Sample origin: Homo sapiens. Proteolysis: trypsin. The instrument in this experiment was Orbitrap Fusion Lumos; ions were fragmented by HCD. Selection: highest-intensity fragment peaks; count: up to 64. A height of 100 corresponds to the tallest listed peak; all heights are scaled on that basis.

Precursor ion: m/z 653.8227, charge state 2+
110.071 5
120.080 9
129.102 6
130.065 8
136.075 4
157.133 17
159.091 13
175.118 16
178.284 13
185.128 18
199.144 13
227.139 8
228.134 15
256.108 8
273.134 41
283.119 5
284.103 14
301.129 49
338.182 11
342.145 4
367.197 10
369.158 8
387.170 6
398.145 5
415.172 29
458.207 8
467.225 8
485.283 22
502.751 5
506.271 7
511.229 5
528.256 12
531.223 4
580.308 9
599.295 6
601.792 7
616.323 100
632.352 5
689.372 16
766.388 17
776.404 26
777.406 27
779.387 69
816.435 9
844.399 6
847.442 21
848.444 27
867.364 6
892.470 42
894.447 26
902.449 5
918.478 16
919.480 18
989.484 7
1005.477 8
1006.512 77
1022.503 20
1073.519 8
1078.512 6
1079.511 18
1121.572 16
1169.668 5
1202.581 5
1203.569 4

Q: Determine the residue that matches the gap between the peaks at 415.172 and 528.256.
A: Subtraction gives 113.084, which matches the residue mass of leucine or isoleucine (L/I) (113.084).

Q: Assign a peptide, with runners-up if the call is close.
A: NWNLYPAC(+57.02)LR 0.99

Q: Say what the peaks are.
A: 136.08 = immonium Y; 159.09 = immonium W; 175.12 = y1; 228.13 = int. NL; 273.13 = a2; 283.12 = b2-18; 284.10 = b2-17; 301.13 = b2; 398.15 = b3-17; 415.17 = b3; 511.23 = b4-17; 528.26 = b4; 599.30 = y5-17; 616.32 = y5; 779.39 = y6; 892.47 = y7; 989.48 = y8-17; 1006.51 = y8

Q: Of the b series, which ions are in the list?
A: b2, b3 and b4.

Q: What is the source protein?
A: tRNA (guanine(6)-N(2))-methyltransferase THUMP3 (THUMPD3, Q9BV44), residues 419 to 428.

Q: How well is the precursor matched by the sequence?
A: The calculated m/z equals 653.8217; accordingly, the error equals +1.5 ppm.